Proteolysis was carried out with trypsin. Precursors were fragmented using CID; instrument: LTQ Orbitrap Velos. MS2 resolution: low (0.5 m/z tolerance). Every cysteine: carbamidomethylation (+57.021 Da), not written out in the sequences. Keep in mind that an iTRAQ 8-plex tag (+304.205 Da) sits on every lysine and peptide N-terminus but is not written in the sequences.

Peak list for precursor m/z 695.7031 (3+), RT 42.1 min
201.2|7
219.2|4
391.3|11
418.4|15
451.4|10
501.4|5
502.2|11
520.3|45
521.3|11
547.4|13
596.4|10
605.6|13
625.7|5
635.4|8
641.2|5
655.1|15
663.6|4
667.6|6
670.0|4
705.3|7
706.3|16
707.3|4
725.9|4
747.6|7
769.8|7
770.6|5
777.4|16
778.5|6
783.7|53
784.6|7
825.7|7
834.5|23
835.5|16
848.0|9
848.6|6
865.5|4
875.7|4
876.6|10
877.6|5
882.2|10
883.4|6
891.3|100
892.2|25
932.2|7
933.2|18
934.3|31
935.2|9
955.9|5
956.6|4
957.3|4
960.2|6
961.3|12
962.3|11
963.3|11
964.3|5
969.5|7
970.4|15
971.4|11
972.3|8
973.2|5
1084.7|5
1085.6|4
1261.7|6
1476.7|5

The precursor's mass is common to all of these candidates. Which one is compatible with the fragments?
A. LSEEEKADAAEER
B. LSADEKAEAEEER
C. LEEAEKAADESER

C
Count the b and y ions that match: 5 for A, 4 for B and 20 for C.

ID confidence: firm
Labelled peaks:
y3 391.3
y4 520.3
y5 635.4
y6 706.3
y7 777.4
y8++ 605.6
y9++ 670.0
y11++ 769.8
y12++ 834.5
b1 418.4
b2 547.4
b4 747.6
b5 876.6
b6++ 655.1
b9++ 783.7
b10++ 848.0
b11++ 891.3
y4-H2O 502.2
y8-H2O++ 596.4
y4 iso1 521.3
y6 iso1 707.3
y7 iso1 778.5
b5 iso1 877.6